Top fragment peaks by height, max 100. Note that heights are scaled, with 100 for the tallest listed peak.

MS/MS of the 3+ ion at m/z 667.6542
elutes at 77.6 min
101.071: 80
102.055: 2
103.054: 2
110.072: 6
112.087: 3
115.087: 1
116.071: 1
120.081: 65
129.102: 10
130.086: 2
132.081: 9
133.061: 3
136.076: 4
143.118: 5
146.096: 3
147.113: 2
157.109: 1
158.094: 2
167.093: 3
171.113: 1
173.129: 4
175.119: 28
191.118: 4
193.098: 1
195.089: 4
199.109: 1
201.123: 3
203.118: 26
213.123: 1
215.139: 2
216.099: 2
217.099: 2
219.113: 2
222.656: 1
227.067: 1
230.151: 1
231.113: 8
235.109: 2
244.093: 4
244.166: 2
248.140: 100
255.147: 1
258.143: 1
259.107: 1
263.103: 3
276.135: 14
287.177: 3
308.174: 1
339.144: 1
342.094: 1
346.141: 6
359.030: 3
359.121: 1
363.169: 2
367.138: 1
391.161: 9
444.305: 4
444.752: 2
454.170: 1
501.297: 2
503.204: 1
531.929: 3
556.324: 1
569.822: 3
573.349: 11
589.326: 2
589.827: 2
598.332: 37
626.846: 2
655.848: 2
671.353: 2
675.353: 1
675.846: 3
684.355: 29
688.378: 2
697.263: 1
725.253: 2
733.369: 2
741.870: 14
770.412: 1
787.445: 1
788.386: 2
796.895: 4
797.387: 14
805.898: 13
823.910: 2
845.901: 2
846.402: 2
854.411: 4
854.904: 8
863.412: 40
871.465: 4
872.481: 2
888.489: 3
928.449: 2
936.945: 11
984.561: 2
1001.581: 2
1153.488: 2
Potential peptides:
- (cam)-AFDQDGDGHITVDELRR | fairly confident, 85%
Mods: carbamidomethylation on the N-terminus
Formula: C83H129N27O31
Calculated mass: 1999.9348 Da
Precursor mass error: +3.0 ppm
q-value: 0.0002
Protein match: Calmodulin-like protein 5 (CALML5, Q9NZT1)
Protein's organism: Homo sapiens
Observed mass: 1999.941 Da
Matched peaks: 175.119 (y1), 444.305 (y3), 222.656 (y3(2+)), 573.349 (y4), 287.177 (y4(2+)), 688.378 (y5), 787.445 (y6), 888.489 (y7), 444.752 (y7(2+)), 1001.581 (y8), 569.822 (y9(2+)), 598.332 (y10(2+)), 655.848 (y11(2+)), 684.355 (y12(2+)), 741.870 (y13(2+)), 805.898 (y14(2+)), 863.412 (y15(2+)), 936.945 (y16(2+)), 276.135 (b2), 391.161 (b3), 157.109 (y1-H2O), 158.094 (y1-NH3), 556.324 (y4-NH3), 671.353 (y5-NH3), 770.412 (y6-NH3), 871.465 (y7-NH3), 589.326 (y10-H2O(2+)), 675.353 (y12-H2O(2+)), 675.846 (y12-NH3(2+)), 796.895 (y14-H2O(2+)), 797.387 (y14-NH3(2+)), 854.411 (y15-H2O(2+)), 854.904 (y15-NH3(2+)), 101.071 (a1), 248.140 (a2), 363.169 (a3), 167.093 (internal GH-CO), 173.129 (internal TV-CO), 195.089 (internal GH), 201.123 (internal TV), 215.139 (internal IT), 216.099 (internal DQ-CO), 235.109 (internal FD-CO), 244.093 (internal DQ), 263.103 (internal FD), 308.174 (internal GHI), 359.121 (internal DQD), 367.138 (internal GDGH), 102.055 (imm(E)), 110.072 (imm(H)), 112.087 (imm(R-NH3)), 120.081 (imm(F)), 589.827 (y10-H2O(2+) isotope)

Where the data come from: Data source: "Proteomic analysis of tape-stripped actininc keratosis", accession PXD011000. Organism of origin: Homo sapiens. Sample details: material: skin stratum corneum (tape strip); clinical group: actinic keratosis lesion. The peptides result from digestion with trypsin. MS/MS on Q Exactive, fragmentation by HCD.